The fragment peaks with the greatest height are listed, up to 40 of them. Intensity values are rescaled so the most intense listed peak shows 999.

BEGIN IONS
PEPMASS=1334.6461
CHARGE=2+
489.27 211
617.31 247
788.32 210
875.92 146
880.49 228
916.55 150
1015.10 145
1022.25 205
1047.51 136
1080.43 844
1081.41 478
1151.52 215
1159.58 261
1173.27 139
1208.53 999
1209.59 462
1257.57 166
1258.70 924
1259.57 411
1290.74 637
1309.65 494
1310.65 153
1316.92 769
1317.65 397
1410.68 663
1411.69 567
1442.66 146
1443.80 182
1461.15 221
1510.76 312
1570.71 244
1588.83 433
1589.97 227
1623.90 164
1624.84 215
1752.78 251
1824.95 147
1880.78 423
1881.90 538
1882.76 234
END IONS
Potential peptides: {"VAEEVIFGAENVTTGASNDFQQVSR": 0.90}
Mods: none | Formula: C114H178N32O42 | Precursor mass error: +0.0 ppm | Backbone bonds with an ion: 11 of 24 | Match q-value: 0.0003 | Taxon: Ceratopteris richardii | Measured neutral mass: 2667.278 Da | Residues whose order the peaks leave open: V1-F7, G8-A9, S17-F20, Q22-R25
Peaks accounted for: 489.27 is y4 | 617.31 is y5 | 788.32 is b7 | 916.55 is b9 | 1080.43 is y9 | 1081.41 is y9 M+1 | 1151.52 is y10 | 1159.58 is b11 | 1208.53 is y11 | 1209.59 is y11 M+1 | 1258.70 is b12 | 1259.57 is b12 M+1 | 1309.65 is y12 | 1310.65 is y12 M+1 | 1410.68 is y13 | 1411.69 is y13 M+1 | 1442.66 is b14-H2O | 1443.80 is b14-NH3 | 1570.71 is b16-H2O | 1588.83 is b16 | 1589.97 is b16 M+1 | 1623.90 is y15 | 1752.78 is y16 | 1880.78 is y18 | 1881.90 is y18 M+1

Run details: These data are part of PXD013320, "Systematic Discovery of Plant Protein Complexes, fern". The sample derives from Ceratopteris richardii. The sample: run type: fraction series; material: frond extract; extract: native extract, size exclusion chromatography. Proteolytic enzyme: trypsin. Instrument: Orbitrap Fusion. Low-resolution MS/MS; allow 0.5 m/z on fragment masses.